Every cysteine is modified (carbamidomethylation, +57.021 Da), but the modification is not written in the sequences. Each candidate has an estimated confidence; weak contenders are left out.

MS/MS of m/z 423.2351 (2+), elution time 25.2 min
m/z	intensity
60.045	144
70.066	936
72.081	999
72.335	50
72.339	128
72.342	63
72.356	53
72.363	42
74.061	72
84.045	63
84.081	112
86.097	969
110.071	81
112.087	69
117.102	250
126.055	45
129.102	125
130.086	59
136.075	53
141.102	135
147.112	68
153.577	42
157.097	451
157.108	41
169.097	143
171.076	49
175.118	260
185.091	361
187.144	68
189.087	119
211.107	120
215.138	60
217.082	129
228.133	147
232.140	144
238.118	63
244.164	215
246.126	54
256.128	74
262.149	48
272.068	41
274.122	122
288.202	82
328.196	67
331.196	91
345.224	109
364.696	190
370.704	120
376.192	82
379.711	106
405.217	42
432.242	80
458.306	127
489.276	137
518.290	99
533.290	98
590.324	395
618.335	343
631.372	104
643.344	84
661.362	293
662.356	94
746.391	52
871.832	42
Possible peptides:
#1 VQCLLGR - very high, 99%
Modified residues: only the fixed ones | Elemental formula: C35H64N12O10S | Theoretical neutral mass: 844.4589 Da | Intensity explained: 35% | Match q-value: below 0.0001 | Organism: Nitrospira moscoviensis | Observed mass: 844.456 Da
Annotated peaks:
  72.081 imm. V
  84.045 imm. Q-NH3
  86.097 imm. L/I
  112.087 imm. R-NH3
  157.108 y1-H2O
  175.118 y1
  211.107 b2-NH3
  228.133 b2
  232.140 y2
  328.196 y3-NH3
  345.224 y3
  458.306 y4
  618.335 y5
  746.391 y6

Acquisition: The sample was prepared from Nitrospira moscoviensis. Protease used: trypsin. Measurements were performed with Q Exactive as the instrument.